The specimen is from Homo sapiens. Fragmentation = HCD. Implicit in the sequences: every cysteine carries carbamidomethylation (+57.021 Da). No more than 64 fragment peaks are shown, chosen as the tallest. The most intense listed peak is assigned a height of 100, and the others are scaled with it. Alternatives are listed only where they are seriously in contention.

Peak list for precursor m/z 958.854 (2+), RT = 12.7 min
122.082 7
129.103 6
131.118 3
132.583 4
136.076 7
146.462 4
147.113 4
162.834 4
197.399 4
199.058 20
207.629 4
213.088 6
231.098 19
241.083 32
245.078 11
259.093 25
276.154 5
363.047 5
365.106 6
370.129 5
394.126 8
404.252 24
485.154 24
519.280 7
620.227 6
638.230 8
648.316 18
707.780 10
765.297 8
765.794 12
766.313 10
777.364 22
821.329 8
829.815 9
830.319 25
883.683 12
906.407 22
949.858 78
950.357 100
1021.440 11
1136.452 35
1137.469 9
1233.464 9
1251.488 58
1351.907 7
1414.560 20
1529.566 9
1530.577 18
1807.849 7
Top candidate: EEEDYDDDEEEDKEK 0.99
Calculated mass: 1915.6967 Da
Intensity explained: 77%
From protein: Transcription initiation factor IIA subunit 1 (GTF2A1, P52655)
Location: 287-301
Protein's organism: Homo sapiens
Measured neutral mass: 1915.693 Da
Assignments:
950.36 precursor-NH3 2+
949.86 precursor-H2O 2+
1251.49 y10
1136.45 y9
241.08 b2-H2O
259.09 b2
404.25 y3
485.15 b4-H2O
777.36 y6
906.41 y7
1414.56 y11
231.10 a2
648.32 y5
765.79 y12 2+ isotope
1021.44 y8
245.08 int(ED)
707.78 y11 2+
1529.57 y12
1233.46 y10-H2O
829.82 y13 2+
765.30 y12 2+
394.13 int(DYD)
519.28 y4
136.08 immonium Y
129.10 y1-H2O
370.13 b3-H2O
276.15 y2
147.11 y1